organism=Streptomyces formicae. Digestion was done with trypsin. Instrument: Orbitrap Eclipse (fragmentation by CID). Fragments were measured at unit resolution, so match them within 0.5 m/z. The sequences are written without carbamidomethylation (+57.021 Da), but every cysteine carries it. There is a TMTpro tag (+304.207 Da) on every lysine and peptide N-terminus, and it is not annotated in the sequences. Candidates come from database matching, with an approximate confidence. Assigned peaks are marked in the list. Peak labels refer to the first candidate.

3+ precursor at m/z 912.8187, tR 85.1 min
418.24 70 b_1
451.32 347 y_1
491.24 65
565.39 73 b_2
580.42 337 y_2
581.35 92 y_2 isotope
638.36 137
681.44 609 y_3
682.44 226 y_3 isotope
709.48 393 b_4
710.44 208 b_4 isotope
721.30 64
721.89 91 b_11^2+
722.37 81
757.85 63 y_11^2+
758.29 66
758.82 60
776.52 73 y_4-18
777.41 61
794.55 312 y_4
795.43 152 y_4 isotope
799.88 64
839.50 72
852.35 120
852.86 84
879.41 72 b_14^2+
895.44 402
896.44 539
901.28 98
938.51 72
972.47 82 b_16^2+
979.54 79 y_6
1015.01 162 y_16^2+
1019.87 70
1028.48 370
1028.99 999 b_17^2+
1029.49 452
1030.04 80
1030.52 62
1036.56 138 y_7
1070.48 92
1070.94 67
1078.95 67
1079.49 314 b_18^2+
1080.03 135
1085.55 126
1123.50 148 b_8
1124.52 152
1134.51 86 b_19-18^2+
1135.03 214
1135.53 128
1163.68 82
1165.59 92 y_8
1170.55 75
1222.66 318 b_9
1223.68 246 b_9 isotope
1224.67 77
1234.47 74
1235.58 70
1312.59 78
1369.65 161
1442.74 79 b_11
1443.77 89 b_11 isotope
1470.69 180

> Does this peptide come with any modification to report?
No, none.

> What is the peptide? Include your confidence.
LFGSPPGYVGYEEGGQLTEK
Estimated confidence: 0.99